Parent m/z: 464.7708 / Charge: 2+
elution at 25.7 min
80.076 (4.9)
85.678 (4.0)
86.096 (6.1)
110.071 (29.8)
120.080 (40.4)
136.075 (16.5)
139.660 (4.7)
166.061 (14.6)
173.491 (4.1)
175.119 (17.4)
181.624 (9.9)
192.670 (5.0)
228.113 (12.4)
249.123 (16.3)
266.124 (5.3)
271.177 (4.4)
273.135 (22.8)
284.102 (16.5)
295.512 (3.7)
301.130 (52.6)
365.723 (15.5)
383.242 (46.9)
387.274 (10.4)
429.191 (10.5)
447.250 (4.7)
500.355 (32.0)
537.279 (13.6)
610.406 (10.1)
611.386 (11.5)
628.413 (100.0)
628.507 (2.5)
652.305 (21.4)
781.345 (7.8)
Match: YHQLVIR
Match probability: 50%
Not ruled out: YHQIVIR - 50%
Precursor neutral mass: 927.527 Da
Peak assignments (first sequence):
- 86.096: L/I immonium
- 110.071: H immonium
- 136.075: Y immonium
- 175.119: y1
- 266.124: int(HQ)
- 271.177: y2-NH3
- 273.135: a2
- 301.130: b2
- 383.242: y6++
- 387.274: y3
- 429.191: b3
- 500.355: y4
- 611.386: y5-NH3
- 628.413: y5

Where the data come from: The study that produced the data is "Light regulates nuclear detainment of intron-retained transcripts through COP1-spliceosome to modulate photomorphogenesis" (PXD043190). Sample from Arabidopsis thaliana. Digestion enzyme: trypsin. MS instrument: Orbitrap Fusion | fragmentation: HCD.